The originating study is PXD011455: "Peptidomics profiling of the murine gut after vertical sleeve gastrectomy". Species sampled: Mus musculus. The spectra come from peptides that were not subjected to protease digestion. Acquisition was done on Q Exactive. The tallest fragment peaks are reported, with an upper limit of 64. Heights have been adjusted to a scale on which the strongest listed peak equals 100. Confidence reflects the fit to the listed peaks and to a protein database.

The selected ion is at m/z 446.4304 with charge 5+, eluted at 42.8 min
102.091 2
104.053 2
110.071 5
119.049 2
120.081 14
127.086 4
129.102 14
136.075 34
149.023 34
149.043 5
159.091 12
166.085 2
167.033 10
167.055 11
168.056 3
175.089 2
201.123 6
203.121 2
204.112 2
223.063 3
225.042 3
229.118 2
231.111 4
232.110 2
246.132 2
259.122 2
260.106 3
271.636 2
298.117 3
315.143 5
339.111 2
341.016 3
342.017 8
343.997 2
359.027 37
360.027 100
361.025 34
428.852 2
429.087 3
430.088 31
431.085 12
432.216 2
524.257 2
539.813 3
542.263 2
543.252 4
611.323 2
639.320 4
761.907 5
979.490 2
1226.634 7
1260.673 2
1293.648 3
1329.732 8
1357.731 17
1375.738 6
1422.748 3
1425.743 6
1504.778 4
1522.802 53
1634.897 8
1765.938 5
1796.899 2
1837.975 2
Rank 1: LDWQYPGSRGSPPKDKHLF [probable]
Modified residues: none | Formula: C103H150N28O28 | Calculated monoisotopic mass: 2227.1174 Da | Precursor error: -0.8 ppm | Matched intensity: 25% | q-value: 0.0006
Annotation: immonium H (110.071) | immonium F (120.081) | immonium Y (136.075) | immonium W (159.091) | y1 (166.085) | a2 (201.123) | b2 (229.118) | PGSRGS internal (542.263) | b4 (543.252) | y14 2+ (761.907) | y13 (1425.743) | y14 (1522.802) | y16-NH3 (1796.899)